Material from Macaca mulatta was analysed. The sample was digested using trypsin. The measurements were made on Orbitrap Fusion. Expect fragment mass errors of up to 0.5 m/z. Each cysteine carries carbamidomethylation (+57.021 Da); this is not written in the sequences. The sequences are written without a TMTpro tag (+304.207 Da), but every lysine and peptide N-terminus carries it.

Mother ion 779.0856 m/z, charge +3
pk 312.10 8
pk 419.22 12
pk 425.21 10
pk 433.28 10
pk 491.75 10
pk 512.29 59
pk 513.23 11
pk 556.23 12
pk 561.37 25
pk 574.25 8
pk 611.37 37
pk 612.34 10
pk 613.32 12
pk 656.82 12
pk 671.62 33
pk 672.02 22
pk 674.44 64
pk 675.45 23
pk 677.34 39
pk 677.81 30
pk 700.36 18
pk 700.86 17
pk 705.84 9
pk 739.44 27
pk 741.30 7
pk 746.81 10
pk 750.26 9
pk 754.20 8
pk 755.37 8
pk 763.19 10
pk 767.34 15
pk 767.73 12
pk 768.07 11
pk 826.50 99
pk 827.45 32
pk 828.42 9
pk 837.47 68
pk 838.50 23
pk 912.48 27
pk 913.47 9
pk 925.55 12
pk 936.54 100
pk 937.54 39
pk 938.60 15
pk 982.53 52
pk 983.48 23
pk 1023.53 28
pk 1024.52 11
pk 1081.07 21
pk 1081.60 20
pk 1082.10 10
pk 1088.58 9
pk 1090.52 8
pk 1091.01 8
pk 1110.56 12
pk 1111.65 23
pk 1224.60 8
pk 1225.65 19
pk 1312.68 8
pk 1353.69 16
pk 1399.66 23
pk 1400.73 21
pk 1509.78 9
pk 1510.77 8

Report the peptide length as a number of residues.
18 residues.

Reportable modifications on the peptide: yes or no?
None to report.

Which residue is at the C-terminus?
Arginine, i.e. R.

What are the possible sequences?
QQLYVSSNEGVSQVSLHR (confidence 99%)

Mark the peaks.
312.10 [y2], 425.21 [y3], 433.28 [b1], 491.75 [y9^2], 512.29 [y4], 513.23 [y4 13C], 556.23 [y10^2], 561.37 [b2], 611.37 [y5], 612.34 [y5 13C], 613.32 [y11^2], 656.82 [y12^2], 674.44 [b3], 675.45 [b3 13C], 677.34 [b9^2], 700.36 [y13^2], 705.84 [b10^2], 739.44 [y6], 750.26 [y14^2], 826.50 [y7], 827.45 [y7 13C], 837.47 [b4], 838.50 [b4 13C], 912.48 [b14^2], 925.55 [y8], 936.54 [b5], 937.54 [b5 13C], 982.53 [y9], 983.48 [y9 13C], 1023.53 [b6], 1024.52 [b6 13C], 1081.07 [b17^2], 1110.56 [b7], 1111.65 [y10], 1224.60 [b8], 1225.65 [y11], 1312.68 [y12], 1353.69 [b9], 1399.66 [y13], 1400.73 [y13 13C], 1509.78 [b11], 1510.77 [b11 13C]

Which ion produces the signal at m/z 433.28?
The peak at m/z 433.28 belongs to b1, i.e. the first residue (Q), charge 1+.

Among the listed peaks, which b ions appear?
b1, b2, b3, b4, b5, b6, b7, b8, b9, b10, b11, b14 and b17.